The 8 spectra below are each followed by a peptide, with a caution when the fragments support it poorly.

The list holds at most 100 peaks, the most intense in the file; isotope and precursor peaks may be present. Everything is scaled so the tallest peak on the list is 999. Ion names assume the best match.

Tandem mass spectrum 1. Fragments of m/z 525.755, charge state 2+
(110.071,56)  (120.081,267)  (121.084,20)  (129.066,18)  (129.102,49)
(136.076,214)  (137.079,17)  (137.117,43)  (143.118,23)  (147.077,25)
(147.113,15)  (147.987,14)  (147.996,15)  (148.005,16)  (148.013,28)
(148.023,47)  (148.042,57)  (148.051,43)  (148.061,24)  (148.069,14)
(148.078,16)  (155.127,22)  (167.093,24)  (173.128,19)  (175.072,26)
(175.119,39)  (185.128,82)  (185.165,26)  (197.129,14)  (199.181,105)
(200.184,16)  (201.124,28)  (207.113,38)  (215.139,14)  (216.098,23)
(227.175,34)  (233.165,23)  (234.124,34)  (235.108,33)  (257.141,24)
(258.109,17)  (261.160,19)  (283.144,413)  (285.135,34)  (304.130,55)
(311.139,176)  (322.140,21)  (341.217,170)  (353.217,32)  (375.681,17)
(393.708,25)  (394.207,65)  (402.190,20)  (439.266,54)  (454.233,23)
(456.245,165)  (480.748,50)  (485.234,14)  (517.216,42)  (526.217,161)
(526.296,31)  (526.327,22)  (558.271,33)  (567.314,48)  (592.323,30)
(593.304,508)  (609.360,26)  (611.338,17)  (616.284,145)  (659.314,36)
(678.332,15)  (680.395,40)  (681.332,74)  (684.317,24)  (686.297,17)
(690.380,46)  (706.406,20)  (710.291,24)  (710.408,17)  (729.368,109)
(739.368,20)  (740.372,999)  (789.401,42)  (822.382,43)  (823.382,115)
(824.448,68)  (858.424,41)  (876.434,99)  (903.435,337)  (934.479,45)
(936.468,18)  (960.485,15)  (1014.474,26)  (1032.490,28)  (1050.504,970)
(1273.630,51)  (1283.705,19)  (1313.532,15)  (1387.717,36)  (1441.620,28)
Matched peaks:
imm H	110.071
imm F	120.081
imm F isotope	121.084
imm Y	136.076
imm Y isotope	137.079
y1	185.128
FH-CO internal	257.141
a2	283.144
FH internal	285.135
b2	311.139
y3	341.217
y4	456.245
y5	593.304
b5	710.291
y6	740.372
y7	903.435
prec	1050.504
Ranking:
* FYFHDGVR(+10.01) [0.99]
Molecular formula: C44[13C]6H65N9[15N]4O12
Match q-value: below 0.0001
Source protein: Importin-5 (IPO5, O00410)
Species: Homo sapiens

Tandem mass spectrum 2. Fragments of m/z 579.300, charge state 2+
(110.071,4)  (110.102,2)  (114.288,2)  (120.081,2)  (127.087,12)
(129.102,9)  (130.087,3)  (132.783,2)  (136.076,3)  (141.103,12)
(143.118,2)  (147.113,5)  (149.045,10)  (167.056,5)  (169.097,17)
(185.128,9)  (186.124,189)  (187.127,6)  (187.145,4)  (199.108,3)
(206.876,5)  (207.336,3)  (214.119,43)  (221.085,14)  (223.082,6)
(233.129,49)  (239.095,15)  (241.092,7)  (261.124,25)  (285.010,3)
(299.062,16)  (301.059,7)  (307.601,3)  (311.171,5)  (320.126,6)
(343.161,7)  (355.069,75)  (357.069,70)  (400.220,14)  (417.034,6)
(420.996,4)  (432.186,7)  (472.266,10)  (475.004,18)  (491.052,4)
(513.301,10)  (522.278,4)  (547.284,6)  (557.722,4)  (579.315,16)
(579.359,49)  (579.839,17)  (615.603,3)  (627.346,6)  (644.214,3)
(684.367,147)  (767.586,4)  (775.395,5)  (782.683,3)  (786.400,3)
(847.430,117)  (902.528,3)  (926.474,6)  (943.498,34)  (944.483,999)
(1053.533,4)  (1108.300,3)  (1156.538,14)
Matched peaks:
imm Y	136.076
y1	185.128
a2	186.124
a2 isotope	187.127
b2	214.119
PY-CO internal	233.129
PY internal	261.124
b3	311.171
y3	400.220
PYGN internal	432.186
y4	513.301
y9 2+	522.278
y5	627.346
y6	684.367
y7	847.430
y8-H2O	926.474
y8	944.483
Ranking:
* NVPYGNIQSR(+10.01) [0.99]
Molecular formula: C43[13C]6H78N12[15N]4O16
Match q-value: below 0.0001
Source protein: Polypeptide N-acetylgalactosaminyltransferase 2 (GALNT2, Q10471)
Species: Homo sapiens

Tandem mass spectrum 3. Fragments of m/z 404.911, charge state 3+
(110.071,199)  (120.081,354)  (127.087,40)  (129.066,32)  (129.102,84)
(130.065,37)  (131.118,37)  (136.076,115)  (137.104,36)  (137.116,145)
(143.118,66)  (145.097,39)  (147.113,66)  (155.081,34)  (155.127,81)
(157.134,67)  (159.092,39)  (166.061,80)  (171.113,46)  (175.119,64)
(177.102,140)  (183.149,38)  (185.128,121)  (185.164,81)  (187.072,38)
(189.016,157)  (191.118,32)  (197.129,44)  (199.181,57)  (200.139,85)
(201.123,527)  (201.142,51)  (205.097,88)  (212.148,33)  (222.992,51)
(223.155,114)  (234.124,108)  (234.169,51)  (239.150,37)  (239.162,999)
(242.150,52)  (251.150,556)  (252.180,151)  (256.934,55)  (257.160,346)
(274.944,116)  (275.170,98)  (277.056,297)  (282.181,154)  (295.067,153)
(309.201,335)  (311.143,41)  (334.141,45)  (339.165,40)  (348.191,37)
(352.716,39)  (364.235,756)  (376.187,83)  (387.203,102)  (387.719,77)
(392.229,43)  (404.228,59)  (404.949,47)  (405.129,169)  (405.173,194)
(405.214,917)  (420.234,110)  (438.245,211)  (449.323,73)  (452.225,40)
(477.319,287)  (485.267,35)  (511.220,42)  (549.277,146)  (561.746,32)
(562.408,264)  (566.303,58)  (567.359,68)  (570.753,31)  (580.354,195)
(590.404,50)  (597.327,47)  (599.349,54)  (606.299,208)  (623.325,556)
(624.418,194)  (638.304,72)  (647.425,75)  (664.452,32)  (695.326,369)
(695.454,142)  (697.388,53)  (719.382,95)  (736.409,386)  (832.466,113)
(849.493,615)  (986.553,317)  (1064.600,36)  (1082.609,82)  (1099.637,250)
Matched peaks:
imm H	110.071
GP-CO internal	127.087
y1-H2O	137.116
LG-CO internal	143.118
GP internal	155.081
y1	155.127
LG internal	171.113
EG internal	187.072
a2	199.181
LH-CO internal	223.155
y2-H2O	234.169
b4 2+	239.162
LH internal	251.150
y2	252.180
y3	309.201
b3	364.235
y4-H2O	420.234
y4	438.245
a4	449.323
b4	477.319
y9-NH3 2+	485.267
y5-NH3	549.277
a5	562.408
y5	566.303
b5	590.404
y6-NH3	606.299
y6	623.325
b6	647.425
y7-NH3	719.382
y7	736.409
y8-NH3	832.466
y8	849.493
y9	986.553
y10-NH3	1082.609
y10	1099.637
Ranking:
* ILHLLGQEGPK(+8.01) [0.99]
Molecular formula: C49[13C]6H93N13[15N]2O15
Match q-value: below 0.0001
Source protein: Coatomer subunit gamma-1 (COPG1, Q9Y678)
Species: Homo sapiens

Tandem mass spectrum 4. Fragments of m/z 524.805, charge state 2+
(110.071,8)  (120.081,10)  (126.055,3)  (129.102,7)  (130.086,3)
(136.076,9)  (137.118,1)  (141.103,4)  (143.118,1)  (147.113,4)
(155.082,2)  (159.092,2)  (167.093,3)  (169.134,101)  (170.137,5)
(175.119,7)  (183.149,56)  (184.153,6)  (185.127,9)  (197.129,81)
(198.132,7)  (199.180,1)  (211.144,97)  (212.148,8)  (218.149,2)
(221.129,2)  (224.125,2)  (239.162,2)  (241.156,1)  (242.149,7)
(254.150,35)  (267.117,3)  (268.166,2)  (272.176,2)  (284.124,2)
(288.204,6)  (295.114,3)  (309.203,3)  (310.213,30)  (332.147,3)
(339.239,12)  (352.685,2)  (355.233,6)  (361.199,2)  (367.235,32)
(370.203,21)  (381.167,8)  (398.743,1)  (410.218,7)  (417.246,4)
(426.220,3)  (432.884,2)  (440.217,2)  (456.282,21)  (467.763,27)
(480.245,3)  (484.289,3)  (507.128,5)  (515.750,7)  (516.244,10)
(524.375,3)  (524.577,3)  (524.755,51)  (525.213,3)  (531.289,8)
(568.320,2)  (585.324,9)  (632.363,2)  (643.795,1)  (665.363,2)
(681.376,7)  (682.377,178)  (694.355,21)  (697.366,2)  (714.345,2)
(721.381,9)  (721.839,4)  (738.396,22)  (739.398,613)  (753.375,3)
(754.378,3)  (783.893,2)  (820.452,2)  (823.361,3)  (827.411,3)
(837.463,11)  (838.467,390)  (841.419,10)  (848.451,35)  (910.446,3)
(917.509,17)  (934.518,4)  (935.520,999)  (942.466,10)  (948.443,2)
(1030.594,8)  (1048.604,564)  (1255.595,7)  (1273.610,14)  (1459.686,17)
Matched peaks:
GP internal	155.082
PV-CO internal	169.134
PV-CO internal isotope	170.137
a2	183.149
a2 isotope	184.153
y1	185.127
PV internal	197.129
PV internal isotope	198.132
b2	211.144
b2 isotope	212.148
y2	242.149
PVG internal	254.150
GPE internal	284.124
b3	310.213
a4	339.239
y3	355.233
y7-H2O 2+	361.199
b4	367.235
y7 2+	370.203
y4	456.282
PVGPE internal	480.245
y5	585.324
y6	682.377
y7-H2O	721.381
y7	739.398
y8-H2O	820.452
y8	838.467
y9-H2O	917.509
y9	935.520
prec	1048.604
Ranking:
* IPVGPETLGR(+10.01) [0.99]
Molecular formula: C40[13C]6H79N9[15N]4O14
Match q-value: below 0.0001
Source protein: ATP synthase F(1) complex subunit beta, mitochondrial (ATP5F1B, P06576)
Species: Homo sapiens

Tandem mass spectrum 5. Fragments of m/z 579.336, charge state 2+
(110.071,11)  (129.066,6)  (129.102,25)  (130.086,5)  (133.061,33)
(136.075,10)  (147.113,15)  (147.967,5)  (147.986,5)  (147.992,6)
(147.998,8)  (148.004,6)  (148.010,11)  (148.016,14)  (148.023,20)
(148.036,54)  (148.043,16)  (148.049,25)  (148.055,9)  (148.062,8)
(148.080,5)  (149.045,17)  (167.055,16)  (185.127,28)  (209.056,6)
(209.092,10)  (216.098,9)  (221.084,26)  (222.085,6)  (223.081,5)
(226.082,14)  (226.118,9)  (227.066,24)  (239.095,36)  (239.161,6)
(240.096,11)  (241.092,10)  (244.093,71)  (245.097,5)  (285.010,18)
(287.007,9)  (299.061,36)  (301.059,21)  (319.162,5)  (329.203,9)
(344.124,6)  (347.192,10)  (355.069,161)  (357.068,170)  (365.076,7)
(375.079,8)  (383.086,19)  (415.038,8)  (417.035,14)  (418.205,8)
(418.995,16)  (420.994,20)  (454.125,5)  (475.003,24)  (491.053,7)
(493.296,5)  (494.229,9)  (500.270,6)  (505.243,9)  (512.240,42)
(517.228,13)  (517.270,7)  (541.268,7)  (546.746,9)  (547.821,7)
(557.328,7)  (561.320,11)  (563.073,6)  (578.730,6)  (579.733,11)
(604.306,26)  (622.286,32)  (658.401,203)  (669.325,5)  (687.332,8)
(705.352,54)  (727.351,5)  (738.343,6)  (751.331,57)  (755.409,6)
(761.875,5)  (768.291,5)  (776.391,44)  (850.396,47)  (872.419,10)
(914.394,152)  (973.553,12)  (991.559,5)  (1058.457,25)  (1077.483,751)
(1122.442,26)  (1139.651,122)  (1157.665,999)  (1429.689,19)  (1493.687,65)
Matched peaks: no ion series assigned
Ranking: unidentified

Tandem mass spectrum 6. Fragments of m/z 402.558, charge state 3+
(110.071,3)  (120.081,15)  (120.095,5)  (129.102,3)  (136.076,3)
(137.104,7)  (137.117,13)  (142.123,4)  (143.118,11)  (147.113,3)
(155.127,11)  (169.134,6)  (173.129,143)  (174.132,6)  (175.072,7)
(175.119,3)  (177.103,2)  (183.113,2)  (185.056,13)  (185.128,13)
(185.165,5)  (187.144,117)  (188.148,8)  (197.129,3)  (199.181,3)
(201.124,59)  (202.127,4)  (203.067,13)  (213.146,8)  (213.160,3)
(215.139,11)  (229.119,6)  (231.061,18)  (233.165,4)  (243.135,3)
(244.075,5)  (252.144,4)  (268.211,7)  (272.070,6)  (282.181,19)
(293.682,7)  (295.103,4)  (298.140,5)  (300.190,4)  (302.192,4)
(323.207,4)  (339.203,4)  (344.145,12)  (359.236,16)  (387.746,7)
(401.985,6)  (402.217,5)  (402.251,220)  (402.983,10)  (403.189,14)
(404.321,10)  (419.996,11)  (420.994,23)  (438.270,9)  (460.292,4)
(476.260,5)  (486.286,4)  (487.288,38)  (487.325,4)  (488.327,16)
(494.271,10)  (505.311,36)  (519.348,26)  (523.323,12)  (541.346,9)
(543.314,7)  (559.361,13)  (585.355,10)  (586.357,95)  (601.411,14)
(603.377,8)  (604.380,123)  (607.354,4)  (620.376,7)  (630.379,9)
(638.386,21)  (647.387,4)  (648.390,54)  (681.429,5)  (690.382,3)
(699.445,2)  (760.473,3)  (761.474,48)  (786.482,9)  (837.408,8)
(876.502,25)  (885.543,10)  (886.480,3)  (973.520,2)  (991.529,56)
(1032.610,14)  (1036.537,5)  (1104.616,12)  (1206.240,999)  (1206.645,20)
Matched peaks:
y1-H2O	137.117
y1	155.127
a2	187.144
a2 isotope	188.148
b2-H2O	197.129
b2	215.139
y2	268.211
y3	404.321
y4	519.348
y5-H2O	630.379
y5	648.390
y6	761.474
y7	876.502
y8-H2O	973.520
y8	991.529
y9	1104.616
Ranking:
* TIDDLEDK(+8.01)LK(+8.01) [0.98]
Molecular formula: C39[13C]12H88N8[15N]4O20
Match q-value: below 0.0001
Source protein: Isoform 2 of Tropomyosin alpha-3 chain (TPM3, P06753-2)
Species: Homo sapiens

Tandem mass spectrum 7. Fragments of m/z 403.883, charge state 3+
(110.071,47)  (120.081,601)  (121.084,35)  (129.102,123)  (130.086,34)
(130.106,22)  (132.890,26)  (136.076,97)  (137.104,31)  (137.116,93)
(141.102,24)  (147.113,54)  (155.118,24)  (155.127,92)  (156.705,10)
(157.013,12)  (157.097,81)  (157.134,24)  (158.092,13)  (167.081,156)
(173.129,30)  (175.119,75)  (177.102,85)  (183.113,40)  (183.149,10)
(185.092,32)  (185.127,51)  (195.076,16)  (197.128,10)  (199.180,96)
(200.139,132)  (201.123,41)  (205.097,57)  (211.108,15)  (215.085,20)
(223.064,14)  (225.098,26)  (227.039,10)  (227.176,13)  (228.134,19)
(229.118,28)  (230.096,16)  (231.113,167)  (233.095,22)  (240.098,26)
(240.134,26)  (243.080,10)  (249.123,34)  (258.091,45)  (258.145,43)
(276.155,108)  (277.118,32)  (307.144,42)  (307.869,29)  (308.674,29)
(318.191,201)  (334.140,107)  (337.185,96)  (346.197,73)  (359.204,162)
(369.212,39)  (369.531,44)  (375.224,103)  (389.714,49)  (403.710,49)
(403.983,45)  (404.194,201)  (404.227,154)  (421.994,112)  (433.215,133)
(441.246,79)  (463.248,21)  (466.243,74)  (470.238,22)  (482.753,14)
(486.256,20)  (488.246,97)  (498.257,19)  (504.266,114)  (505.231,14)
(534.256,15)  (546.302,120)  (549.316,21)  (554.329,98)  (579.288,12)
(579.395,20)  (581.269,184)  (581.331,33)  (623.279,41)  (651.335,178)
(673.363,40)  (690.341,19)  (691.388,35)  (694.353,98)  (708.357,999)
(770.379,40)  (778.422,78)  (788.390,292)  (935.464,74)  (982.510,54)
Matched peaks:
imm H	110.071
imm F	120.081
imm F isotope	121.084
y2 2+	157.097
y1	185.127
a2	200.139
b2-NH3	211.108
b2	228.134
y5 2+	346.197
y6 2+	389.714
y3	441.246
y7 2+	463.248
SHLQ internal	466.243
y8-H2O 2+	482.753
y4	554.329
y5	691.388
y6	778.422
y8	982.510
Ranking:
* NIGFSHLQQR(+10.01) [0.95]
Molecular formula: C46[13C]6H82N14[15N]4O15
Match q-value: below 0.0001
Source protein: Fanconi anemia group D2 protein (FANCD2, Q9BXW9)
Species: Homo sapiens

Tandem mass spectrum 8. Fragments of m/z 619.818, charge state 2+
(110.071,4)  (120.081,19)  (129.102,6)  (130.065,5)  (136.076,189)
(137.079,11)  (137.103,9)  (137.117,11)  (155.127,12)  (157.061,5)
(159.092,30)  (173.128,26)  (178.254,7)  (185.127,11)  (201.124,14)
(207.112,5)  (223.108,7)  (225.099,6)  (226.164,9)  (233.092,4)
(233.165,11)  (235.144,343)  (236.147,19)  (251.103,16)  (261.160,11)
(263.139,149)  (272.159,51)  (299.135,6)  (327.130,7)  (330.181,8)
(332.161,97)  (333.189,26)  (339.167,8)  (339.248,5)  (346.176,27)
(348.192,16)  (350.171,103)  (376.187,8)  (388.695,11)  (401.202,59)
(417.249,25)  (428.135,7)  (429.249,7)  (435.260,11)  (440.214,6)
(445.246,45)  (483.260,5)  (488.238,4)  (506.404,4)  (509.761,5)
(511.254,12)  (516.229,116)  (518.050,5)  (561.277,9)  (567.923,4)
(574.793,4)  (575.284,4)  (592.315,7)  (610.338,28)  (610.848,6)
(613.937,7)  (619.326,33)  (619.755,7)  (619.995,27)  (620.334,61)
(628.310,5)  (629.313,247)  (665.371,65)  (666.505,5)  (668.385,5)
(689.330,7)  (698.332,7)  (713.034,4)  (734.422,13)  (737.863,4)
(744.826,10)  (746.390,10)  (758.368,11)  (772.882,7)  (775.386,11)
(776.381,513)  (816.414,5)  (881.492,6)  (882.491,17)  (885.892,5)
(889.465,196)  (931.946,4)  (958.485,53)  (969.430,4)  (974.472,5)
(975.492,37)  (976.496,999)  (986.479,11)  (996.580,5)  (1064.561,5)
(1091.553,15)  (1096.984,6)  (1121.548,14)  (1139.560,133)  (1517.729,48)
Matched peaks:
imm F	120.081
imm Y	136.076
imm Y isotope	137.079
SL-CO internal	173.128
y1	185.127
SL internal	201.124
YS-CO internal	223.108
YS-H2O internal	233.092
LF-CO internal	233.165
a2	235.144
a2 isotope	236.147
YS internal	251.103
LF internal	261.160
b2	263.139
y2	272.159
SLF-H2O internal	330.181
b3-H2O	332.161
SLF internal	348.192
b3	350.171
FLD internal	376.187
y6 2+	388.695
y3	401.202
b4-H2O	445.246
YSLF internal	511.254
y4	516.229
y9-H2O 2+	561.277
b5-H2O	592.315
y5	629.313
y6-H2O	758.368
y6	776.381
y7	889.465
y8-H2O	958.485
y8	976.496
y9-H2O	1121.548
y9	1139.560
Ranking:
* VYSLFLDESR(+10.01) [0.99]
Molecular formula: C50[13C]6H85N9[15N]4O18
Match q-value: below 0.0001
Source protein: RuvB-like 2 (RUVBL2, Q9Y230)
Species: Homo sapiens

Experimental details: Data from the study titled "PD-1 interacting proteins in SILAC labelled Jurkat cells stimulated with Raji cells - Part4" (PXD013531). Sample origin: Homo sapiens. Recorded for this sample: strain: Jurkat T cells with heavy-labelled Raji B cells; material: PD-1-OST affinity-purified complexes from cell lysate; extract: Strep-Tactin affinity purification. The peptides result from digestion with trypsin. Acquisition was done on Orbitrap Fusion Lumos. These are deconvoluted peaks, so an ion of higher charge, the precursor included, can appear at its 1+ m/z.